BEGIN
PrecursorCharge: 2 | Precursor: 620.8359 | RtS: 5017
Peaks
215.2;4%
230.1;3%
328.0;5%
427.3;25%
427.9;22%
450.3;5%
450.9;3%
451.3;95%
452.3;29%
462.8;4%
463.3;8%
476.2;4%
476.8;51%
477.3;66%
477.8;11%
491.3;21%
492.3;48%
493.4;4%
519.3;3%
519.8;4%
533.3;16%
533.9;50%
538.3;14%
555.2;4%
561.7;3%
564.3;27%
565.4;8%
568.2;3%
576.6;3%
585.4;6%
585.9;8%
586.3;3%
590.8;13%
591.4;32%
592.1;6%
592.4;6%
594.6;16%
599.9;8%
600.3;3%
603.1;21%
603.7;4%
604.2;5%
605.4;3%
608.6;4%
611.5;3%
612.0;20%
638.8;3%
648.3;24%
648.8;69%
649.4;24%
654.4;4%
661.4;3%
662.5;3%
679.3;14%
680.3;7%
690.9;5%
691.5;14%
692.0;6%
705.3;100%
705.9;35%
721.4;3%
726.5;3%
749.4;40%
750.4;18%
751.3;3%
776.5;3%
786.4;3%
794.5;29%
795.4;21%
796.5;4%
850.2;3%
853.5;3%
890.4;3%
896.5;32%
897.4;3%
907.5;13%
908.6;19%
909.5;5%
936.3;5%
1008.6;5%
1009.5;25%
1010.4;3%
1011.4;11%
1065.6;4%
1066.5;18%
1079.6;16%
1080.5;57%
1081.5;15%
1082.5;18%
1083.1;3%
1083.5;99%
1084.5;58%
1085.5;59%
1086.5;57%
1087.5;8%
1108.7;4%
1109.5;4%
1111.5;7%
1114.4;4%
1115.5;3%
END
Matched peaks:
| m/z | ion |
|---|---|
| 492.3 | y4 |
| 491.3 | b1 +(tmtpro)-W |
| 749.4 | b3 +EE |
| 896.5 | b4 +F |
| 1009.5 | b5 +L |
| 1066.5 | b6 +G |
| 215.2 | y2-17 |
| 463.3 | a1 |
| 721.4 | a3 |
| 612.0 | prec-18^2+ |
| 493.4 | y4 13C |
| 897.4 | b4 13C |
| 1010.4 | b5 13C |
Assignment: (tmtpro)-WEEFLGR
Assignment confidence: 90%
Other possibilities: none
Chemical formula: C52[13C]7H86N12[15N]2O15
Calculated mass: 1239.6573 Da
Precursor mass error: -0.0 ppm
Intensity explained: 14%
Species: Streptomyces formicae
Order not fixed by the main ion series: none

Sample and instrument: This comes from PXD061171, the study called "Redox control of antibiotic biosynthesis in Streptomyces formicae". This one is from Streptomyces formicae. Experimental condition: material: whole-cell biomass; medium: SFM agar; time: 5 days growth. Digested with trypsin. For these measurements the instrument was Orbitrap Eclipse and fragmentation was done by CID. MS2 resolution: low (0.5 m/z tolerance).